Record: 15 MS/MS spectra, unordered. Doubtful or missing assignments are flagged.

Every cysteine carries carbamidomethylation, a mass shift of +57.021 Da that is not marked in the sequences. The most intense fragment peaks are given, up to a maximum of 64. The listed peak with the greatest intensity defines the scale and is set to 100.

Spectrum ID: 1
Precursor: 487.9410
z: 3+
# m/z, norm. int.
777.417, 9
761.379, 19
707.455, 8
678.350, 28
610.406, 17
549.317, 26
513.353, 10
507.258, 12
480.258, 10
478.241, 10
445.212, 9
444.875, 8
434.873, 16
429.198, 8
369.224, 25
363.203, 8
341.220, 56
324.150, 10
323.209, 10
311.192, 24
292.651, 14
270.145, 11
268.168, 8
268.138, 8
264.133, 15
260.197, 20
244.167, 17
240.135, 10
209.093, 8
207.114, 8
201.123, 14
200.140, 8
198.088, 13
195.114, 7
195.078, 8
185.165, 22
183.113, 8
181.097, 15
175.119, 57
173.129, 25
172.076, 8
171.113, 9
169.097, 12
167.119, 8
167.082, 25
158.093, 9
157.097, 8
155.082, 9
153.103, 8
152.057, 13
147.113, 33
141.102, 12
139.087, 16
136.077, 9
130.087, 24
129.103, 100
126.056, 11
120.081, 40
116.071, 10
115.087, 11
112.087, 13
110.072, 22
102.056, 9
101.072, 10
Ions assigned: y1 147.11, y2 244.17, y3 341.22, y3(2+) 171.11, y1-H2O 129.10, y1-NH3 130.09, y3-H2O 323.21
Leading candidate: KLTATT[Phospho]PSLKPPK (very low) or KLTATTPS[Phospho]LKPPK (very low) or GIPMRPQPPFPPK (very low)

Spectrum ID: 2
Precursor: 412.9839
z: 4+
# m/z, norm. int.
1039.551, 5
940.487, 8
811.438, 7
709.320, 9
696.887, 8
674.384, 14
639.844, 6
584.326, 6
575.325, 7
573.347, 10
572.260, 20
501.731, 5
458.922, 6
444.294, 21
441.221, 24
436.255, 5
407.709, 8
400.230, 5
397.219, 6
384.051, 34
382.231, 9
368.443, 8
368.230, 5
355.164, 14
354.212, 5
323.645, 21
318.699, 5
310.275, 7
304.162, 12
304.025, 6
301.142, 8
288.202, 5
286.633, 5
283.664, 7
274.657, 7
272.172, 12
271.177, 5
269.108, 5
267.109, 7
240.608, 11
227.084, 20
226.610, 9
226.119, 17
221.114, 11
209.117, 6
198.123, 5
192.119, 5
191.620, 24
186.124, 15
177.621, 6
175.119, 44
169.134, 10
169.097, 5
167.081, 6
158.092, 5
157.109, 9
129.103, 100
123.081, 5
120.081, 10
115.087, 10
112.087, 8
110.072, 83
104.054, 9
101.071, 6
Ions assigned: y1 175.12, y2 288.20, y4 444.29, y6 674.38, y7 811.44, y8 940.49, y9 1039.55, y10(2+) 584.33, y12(2+) 696.89, b4 354.21, y1-H2O 157.11, y1-NH3 158.09, y2-NH3 271.18, y7-H2O(2+) 397.22, y10-H2O(2+) 575.33, y11-NH3(2+) 639.84, b3-H2O(2+) 120.08, b4-NH3(2+) 169.10, a2 101.07, imm H 110.07, imm R-NH3 112.09
Leading candidate: AGKPQKVEHTEGVLR (high)
Chemical formula: C71H121N23O22; Precursor mass error: +0.5 ppm; Bond coverage: 10 of 14; From protein: ATP citrate synthase (NCU06783, V5IN52); Protein positions: 108-122; Species: Neurospora crassa

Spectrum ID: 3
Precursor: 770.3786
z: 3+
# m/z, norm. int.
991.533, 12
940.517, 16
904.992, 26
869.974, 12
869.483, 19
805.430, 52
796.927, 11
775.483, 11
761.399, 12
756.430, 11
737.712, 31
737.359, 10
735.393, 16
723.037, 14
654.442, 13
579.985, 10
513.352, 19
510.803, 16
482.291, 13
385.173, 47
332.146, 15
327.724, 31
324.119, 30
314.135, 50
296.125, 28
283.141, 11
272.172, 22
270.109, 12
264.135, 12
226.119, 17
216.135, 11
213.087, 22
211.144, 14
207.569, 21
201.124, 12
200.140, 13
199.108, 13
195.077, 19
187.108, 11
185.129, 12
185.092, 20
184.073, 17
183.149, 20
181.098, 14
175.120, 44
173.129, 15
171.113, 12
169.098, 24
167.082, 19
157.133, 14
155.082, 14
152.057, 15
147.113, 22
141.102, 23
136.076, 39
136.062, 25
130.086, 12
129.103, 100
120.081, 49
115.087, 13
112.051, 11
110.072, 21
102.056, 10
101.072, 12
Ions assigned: y1 175.12, y2 272.17, y5 654.44, y5(2+) 327.72, y8(2+) 482.29, y9(2+) 510.80, y14(2+) 735.39, b3 332.15, y16-H3PO4(2+) 805.43, y17-H3PO4(2+) 869.48, y18-H3PO4(2+) 904.99, y19-H3PO4(2+) 940.52, b2-H2O 213.09, b3-H2O 314.14, b4-H2O 385.17, a1 102.06, int AGP 226.12, imm Y 136.08
Leading candidate: [Acetyl]-STTAAKAS[Phospho]GSYAAGPPDILRPR (fairly high)
Chemical formula: C96H158N29O35P; Precursor mass error: -3.2 ppm; Bond coverage: 7 of 21; From protein: Amino acid permease (NCU05776, V5IKP7); Protein positions: 2-23; Species: Neurospora crassa

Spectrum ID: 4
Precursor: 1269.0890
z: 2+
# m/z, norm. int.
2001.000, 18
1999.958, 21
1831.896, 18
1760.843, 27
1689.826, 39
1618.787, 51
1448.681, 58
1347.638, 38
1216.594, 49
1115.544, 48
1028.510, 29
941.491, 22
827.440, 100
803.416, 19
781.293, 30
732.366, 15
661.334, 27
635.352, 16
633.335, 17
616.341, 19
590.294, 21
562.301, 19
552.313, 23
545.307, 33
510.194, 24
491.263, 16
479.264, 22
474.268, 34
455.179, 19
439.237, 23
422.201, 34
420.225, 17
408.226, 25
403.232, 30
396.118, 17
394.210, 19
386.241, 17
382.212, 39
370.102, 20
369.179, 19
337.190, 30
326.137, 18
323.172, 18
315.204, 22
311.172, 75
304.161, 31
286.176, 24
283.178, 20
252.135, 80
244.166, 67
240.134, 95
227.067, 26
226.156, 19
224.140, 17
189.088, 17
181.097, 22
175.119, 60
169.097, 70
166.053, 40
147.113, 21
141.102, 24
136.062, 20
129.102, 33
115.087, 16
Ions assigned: y1 175.12, y2 304.16, y3 403.23, y4 474.27, y5 545.31, y6 616.34, y8 827.44, y9 941.49, y10 1028.51, y11 1115.54, y12 1216.59, y13 1347.64, y14 1448.68, y16 1618.79, y17 1689.83, y18 1760.84, y19 1831.90, b2 189.09, b3 370.10, b4-H3PO4 369.18, int APA 240.13, int APAA 311.17, int PAPA 337.19, int PAAAA 382.21, int PAPAA 408.23, int PAPAAA 479.26
Leading candidate: TST[Phospho]PAPAAAAGLTMTSSNPNAAAVER (fairly high) or TS[Phospho]TPAPAAAAGLTMTSSNPNAAAVER (very low)
Chemical formula: C101H170N31O41PS; Precursor mass error: +0.2 ppm; Bond coverage: 19 of 25; From protein: 3-hydroxy-3-methylglutaryl coenzyme A reductase (NCU00712, Q7SET4); Protein positions: 1145-1170; Species: Neurospora crassa

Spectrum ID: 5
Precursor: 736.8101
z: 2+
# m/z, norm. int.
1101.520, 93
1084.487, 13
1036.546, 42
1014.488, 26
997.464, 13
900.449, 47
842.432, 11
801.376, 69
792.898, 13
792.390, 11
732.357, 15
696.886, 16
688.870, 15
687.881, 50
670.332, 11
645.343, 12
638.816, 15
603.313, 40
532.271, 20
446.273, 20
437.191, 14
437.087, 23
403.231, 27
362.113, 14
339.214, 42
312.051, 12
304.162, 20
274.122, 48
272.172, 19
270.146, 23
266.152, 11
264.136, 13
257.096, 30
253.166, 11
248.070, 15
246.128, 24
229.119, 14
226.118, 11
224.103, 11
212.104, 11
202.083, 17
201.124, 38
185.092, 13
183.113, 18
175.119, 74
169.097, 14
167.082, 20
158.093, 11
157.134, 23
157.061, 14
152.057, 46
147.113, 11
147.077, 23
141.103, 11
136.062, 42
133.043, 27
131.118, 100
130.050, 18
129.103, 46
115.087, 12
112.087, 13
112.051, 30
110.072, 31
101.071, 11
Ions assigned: y1 175.12, y2 304.16, y3 403.23, y4 532.27, y5 603.31, y6 732.36, b2 274.12, y1-NH3 158.09, y7-H3PO4 801.38, y8-H3PO4 900.45, y9-H3PO4 1014.49, y10-H3PO4 1101.52, a2 246.13, int CSN 362.11, imm R-NH3 112.09, imm C(cam) 133.04
Leading candidate: LCSNVS[Phospho]EAEVER (high)
Chemical formula: C55H94N17O26PS; Precursor mass error: +2.9 ppm; Bond coverage: 7 of 11; From protein: Mitochondrial-processing peptidase subunit beta (pep, P11913); Protein positions: 375-386; Species: Neurospora crassa

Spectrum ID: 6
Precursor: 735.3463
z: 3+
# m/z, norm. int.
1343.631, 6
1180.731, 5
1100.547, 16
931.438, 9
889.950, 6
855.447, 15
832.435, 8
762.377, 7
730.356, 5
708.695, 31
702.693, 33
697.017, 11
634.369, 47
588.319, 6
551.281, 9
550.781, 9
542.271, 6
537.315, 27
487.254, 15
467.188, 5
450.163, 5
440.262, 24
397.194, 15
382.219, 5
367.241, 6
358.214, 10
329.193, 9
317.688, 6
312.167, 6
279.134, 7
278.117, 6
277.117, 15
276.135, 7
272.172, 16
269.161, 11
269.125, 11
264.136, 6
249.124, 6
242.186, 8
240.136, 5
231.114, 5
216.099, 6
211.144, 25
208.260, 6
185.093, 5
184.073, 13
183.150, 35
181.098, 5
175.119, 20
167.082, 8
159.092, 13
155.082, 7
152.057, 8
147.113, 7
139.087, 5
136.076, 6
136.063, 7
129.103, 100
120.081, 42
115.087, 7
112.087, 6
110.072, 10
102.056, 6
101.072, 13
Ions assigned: y1 175.12, y3 329.19, y6 730.36, y8 931.44, y12 1343.63, y15(2+) 855.45, y3-NH3 312.17, y16-H3PO4(2+) 889.95, b4-H3PO4 397.19, b7-H3PO4(2+) 382.22, b11-H3PO4(2+) 588.32, parent-H3PO4(3+) 702.69, imm R-NH3 112.09, imm W 159.09
Leading candidate: NGRS[Phospho]PLRPLSDSNTNWPGR (fairly high)
Chemical formula: C89H143N32O32P; Precursor mass error: -5.1 ppm; Bond coverage: 6 of 18; From protein: Uncharacterized protein (NCU10232, A7UW03); Protein positions: 231-249; Species: Neurospora crassa

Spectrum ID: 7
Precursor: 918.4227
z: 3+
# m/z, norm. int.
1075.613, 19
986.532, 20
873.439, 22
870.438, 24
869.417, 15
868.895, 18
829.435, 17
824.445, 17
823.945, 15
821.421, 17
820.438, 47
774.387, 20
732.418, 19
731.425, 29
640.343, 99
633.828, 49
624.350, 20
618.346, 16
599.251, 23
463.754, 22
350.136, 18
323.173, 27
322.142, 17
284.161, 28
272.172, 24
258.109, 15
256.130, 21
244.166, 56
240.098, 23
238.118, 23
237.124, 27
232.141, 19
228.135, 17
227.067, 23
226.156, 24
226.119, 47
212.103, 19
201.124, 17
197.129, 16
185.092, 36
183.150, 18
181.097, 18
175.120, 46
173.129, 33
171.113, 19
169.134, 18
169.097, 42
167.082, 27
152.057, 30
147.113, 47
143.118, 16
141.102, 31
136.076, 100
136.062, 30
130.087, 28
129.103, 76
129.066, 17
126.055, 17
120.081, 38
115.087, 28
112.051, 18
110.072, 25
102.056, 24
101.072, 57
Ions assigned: y1 147.11, y6 618.35, y1-H2O 129.10, y1-NH3 130.09, y9-H3PO4 873.44, y10-H3PO4 986.53, b2-NH3 240.10, a1 101.07, imm E 102.06
Leading candidate: QQEQEQKEDVPASTALS[Phospho]ADGDSVLK (low)

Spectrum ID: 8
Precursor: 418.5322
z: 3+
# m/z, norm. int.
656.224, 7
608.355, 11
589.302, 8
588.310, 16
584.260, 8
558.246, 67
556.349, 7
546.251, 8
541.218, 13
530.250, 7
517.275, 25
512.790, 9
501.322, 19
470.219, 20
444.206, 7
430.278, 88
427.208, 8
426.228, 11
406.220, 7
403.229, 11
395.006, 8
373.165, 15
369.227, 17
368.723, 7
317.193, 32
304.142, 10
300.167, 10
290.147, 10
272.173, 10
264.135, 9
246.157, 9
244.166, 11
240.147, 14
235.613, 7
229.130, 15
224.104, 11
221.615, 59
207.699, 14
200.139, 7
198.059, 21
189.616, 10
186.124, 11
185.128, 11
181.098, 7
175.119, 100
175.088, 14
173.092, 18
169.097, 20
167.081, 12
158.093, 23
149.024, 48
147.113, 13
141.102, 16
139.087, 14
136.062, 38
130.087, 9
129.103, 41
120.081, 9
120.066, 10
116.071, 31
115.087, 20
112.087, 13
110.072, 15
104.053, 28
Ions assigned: y1 175.12, y2 246.16, y3 317.19, y4 430.28, y5 501.32, b5 656.22, y1-NH3 158.09, y2-NH3 229.13, y3-NH3 300.17, y10-H3PO4(2+) 512.79, b4-H3PO4 444.21, b5-H3PO4 558.25, imm M 104.05, imm R-NH3 112.09
Leading candidate: MSRS[Phospho]NPALAAR (low) or MS[Phospho]RSNPALAAR (very low)
From protein: Uncharacterized protein (NCU04738, Q7S6G8); Protein positions: 40-50; Species: Neurospora crassa

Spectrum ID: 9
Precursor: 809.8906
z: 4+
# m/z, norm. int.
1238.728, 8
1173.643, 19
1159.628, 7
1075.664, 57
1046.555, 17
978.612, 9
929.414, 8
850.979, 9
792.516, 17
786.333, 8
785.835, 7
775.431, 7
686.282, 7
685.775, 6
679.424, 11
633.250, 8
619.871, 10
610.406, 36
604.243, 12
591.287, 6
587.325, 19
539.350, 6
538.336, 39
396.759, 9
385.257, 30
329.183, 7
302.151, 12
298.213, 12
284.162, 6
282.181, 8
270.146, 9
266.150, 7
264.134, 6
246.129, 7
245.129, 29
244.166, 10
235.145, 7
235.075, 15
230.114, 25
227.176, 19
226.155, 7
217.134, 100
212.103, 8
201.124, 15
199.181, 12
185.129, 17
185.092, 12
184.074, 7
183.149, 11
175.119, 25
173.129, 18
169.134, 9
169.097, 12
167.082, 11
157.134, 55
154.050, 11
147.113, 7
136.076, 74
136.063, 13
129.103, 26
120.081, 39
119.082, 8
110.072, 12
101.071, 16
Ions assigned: y1 175.12, y3 385.26, y5 610.41, y10 1173.64, y10(2+) 587.33, b2 185.13, b3 282.18, y6-H3PO4 679.42, y7-H3PO4 792.52, y7-H3PO4(2+) 396.76, y9-H3PO4 978.61, y10-H3PO4 1075.66, y10-H3PO4(2+) 538.34, y11-H3PO4 1238.73, y11-H3PO4(2+) 619.87, a2 157.13, int PS-H2O 167.08, int VT-CO 173.13, int PS 185.09, int VT 201.12, int TQ-H2O 212.10, int PF-CO 217.13, int PK 226.16, int TQ 230.11, int PF 245.13, int PSV-H2O 266.15, int PSV 284.16, int PFG 302.15, int VTQ 329.18, int PFGSED 633.25, imm Q 101.07, imm F 120.08, imm Y 136.08
Leading candidate: ALPFGSEDARS[Phospho]PTYVTQYPSVLS[Phospho]PKPLR (low) or ALPFGS[Phospho]EDARSPTYVTQYPSVLS[Phospho]PKPLR (very low) or ALPFGSEDARSPTY[Phospho]VTQYPSVLS[Phospho]PKPLR (very low) or ALPFGSEDARSPTYVT[Phospho]QYPSVLS[Phospho]PKPLR (very low)

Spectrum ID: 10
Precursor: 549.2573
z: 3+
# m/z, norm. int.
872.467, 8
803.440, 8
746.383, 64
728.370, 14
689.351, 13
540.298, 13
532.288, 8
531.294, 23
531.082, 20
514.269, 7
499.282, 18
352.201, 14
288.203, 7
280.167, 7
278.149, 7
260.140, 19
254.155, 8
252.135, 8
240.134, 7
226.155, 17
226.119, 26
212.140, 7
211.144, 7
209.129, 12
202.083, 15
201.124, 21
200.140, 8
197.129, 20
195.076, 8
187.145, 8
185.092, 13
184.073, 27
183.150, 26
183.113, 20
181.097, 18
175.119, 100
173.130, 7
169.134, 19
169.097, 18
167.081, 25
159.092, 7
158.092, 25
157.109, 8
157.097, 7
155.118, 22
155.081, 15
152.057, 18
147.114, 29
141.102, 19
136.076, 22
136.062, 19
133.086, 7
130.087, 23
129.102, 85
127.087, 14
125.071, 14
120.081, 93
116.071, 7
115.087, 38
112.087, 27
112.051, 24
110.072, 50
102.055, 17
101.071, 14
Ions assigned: y1 175.12, y3(2+) 209.13, y4 531.29, y6 689.35, y7 746.38, b2 202.08, y1-H2O 157.11, y1-NH3 158.09, y4-NH3 514.27, y7-H2O 728.37, b2-H2O 184.07, imm E 102.06, imm R-NH3 112.09, imm F 120.08
Leading candidate: SNTVAS[Phospho]FLGGTNLER (low) or SNT[Phospho]VASFLGGTNLER (very low) or S[Phospho]NTVASFLGGTNLER (very low)
From protein: BAR domain-containing protein (NCU01068, Q1K8A1); Protein positions: 326-340; Species: Neurospora crassa

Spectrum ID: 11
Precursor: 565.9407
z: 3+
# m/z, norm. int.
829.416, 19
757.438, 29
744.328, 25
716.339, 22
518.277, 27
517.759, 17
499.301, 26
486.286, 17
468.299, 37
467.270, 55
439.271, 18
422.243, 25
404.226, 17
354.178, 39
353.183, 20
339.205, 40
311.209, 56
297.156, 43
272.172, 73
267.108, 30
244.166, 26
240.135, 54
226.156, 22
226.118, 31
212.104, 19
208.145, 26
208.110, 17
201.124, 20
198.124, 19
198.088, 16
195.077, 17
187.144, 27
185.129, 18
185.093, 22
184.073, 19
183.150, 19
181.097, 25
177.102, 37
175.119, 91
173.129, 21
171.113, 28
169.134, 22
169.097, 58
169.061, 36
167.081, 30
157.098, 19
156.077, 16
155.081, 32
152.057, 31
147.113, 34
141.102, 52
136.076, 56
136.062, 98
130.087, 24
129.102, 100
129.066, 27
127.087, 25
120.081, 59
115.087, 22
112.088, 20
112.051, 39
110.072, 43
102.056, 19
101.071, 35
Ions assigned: y1 147.11, y7 757.44, y9(2+) 486.29, y1-H2O 129.10, y1-NH3 130.09, b2-H2O 169.06, a1 102.06, imm Q 101.07, imm R-NH3 112.09
Leading candidate: EGGSS[Phospho]QVTLTQRPAGK (very low) or EGGS[Phospho]SQVTLTQRPAGK (very low)

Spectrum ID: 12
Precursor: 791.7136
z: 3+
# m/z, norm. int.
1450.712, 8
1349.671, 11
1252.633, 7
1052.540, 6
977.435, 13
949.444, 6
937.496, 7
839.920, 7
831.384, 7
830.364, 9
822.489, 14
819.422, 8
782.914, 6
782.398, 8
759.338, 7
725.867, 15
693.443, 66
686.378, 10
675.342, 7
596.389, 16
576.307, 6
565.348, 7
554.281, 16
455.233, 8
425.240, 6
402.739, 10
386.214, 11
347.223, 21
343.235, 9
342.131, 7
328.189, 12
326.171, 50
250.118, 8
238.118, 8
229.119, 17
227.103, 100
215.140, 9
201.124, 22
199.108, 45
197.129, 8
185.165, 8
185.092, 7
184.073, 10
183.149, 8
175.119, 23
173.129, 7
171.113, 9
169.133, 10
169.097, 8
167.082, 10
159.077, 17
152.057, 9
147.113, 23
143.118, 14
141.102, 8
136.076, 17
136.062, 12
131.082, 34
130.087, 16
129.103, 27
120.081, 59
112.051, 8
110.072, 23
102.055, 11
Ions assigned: y1 147.11, y3 343.24, y5 596.39, y6 693.44, y6(2+) 347.22, y7 822.49, y9 1052.54, b2 159.08, y1-H2O 129.10, y1-NH3 130.09, y7-H2O(2+) 402.74, y12-H3PO4 1349.67, y12-H3PO4(2+) 675.34, y13-H3PO4 1450.71, y13-H3PO4(2+) 725.87, y15-H3PO4(2+) 839.92, b3-H2O 238.12, a2 131.08, int PEV 326.17, int VID 328.19, int DEP 342.13, int PEVID 554.28, imm E 102.06
Leading candidate: SAPEVIDLTLS[Phospho]DDDEPPRPVK (high)
Chemical formula: C99H162N25O40P; Precursor mass error: +1.7 ppm; Bond coverage: 7 of 20; From protein: MIZ zinc finger protein (NCU06213, U9W851); Protein positions: 491-511; Species: Neurospora crassa

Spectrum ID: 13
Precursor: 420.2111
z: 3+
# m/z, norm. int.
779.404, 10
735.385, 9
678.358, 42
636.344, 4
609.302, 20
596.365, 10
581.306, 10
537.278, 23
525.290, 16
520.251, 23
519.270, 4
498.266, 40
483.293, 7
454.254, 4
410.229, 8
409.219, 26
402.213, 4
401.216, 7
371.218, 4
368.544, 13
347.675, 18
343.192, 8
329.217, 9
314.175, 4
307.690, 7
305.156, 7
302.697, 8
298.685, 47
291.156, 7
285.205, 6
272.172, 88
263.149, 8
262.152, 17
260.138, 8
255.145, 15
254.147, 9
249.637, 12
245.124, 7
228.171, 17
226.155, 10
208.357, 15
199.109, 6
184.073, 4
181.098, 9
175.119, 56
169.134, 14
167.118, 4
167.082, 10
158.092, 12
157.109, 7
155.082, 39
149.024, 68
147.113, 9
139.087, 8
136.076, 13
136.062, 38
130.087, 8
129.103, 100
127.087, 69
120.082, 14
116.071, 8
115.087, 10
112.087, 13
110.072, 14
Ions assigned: y1 175.12, y2 272.17, y3 401.22, y4 498.27, y4(2+) 249.64, b2 155.08, b3 254.15, b5 483.29, y1-H2O 157.11, y1-NH3 158.09, y2-NH3 255.15, y5-H3PO4 581.31, y5-H3PO4(2+) 291.16, y6-H3PO4 678.36, y7-H3PO4 779.40, y8-H3PO4(2+) 454.25, a2 127.09, a3 226.16, int VKT 329.22, imm R-NH3 112.09
Leading candidate: GPVKTPT[Phospho]PEPR (high)
Chemical formula: C52H88N15O19P; Precursor mass error: -0.3 ppm; Bond coverage: 7 of 10; From protein: DUF4045 domain-containing protein (NCU00219, Q7RXK8); Protein positions: 1248-1258; Species: Neurospora crassa

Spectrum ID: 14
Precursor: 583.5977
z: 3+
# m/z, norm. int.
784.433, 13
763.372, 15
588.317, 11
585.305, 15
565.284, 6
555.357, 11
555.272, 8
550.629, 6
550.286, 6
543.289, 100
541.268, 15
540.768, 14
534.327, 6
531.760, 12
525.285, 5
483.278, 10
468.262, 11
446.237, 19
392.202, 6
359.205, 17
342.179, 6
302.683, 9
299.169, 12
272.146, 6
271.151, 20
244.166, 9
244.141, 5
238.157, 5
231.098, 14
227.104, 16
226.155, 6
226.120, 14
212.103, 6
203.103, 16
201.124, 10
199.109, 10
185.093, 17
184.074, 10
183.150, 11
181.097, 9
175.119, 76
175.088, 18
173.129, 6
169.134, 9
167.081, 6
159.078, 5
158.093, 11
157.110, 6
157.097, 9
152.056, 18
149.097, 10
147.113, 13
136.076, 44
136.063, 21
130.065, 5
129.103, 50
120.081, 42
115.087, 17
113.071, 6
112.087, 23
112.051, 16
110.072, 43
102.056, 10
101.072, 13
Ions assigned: y1 175.12, y3 359.21, y4 446.24, y5 543.29, y5(2+) 272.15, y7 763.37, b2 271.15, y1-H2O 157.11, y1-NH3 158.09, y2-H2O 244.14, y3-NH3 342.18, y5-H2O 525.29, b4-H3PO4 468.26, imm R-NH3 112.09, imm F 120.08, imm Y 136.08
Leading candidate: RNS[Phospho]KFTGDGYPSPSR (medium) or RNSKFT[Phospho]GDGYPSPSR (very low)
From protein: Cytochrome b561 domain-containing protein (NCU15832, U9W8S9); Protein positions: 513-527; Species: Neurospora crassa

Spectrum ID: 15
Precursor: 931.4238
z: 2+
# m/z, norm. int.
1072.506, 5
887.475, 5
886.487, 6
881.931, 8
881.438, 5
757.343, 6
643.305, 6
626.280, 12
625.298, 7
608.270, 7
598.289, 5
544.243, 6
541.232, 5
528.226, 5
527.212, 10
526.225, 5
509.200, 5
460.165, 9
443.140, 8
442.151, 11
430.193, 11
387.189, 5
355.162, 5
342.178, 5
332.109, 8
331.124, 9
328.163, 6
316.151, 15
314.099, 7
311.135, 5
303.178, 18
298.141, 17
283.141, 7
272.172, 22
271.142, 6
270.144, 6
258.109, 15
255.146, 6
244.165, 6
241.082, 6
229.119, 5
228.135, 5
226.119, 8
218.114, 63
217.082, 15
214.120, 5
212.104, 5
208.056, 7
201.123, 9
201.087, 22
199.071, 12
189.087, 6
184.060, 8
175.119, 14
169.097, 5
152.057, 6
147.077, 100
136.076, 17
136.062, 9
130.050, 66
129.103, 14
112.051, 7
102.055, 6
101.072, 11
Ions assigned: y1 147.08, y2 218.11, b2 217.08, b3 316.15, b6 544.24, b7 643.31, y1-NH3 130.05, y2-NH3 201.09, b2-H2O 199.07, b3-H2O 298.14, b4-H2O 355.16, b6-H2O 526.23, b6-NH3 527.21, b7-H2O 625.30, b7-NH3 626.28, a2 189.09, int TV 201.12, int NV 214.12, int VQ 228.14, int DL 229.12, int QE 258.11, int VGN 271.14, int ESD-H2O 314.10, int VGNG 328.16, int SEN 331.12, int ESD 332.11, int NVQ 342.18, int SDLA 387.19, int VSEN 430.19, int QESD 460.17, imm Q 101.07, imm E 102.06
Leading candidate: DTVGNGVSENVQESDLAQ (fairly high)
Chemical formula: C74H120N22O34; Precursor mass error: -0.4 ppm; Bond coverage: 6 of 17; From protein: Chorismate synthase aro-2 (aro-2, Q12640); Protein positions: 415-432; Species: Neurospora crassa

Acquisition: The sample material stems from Neurospora crassa. Proteolysis was carried out with trypsin. Measured on Q Exactive.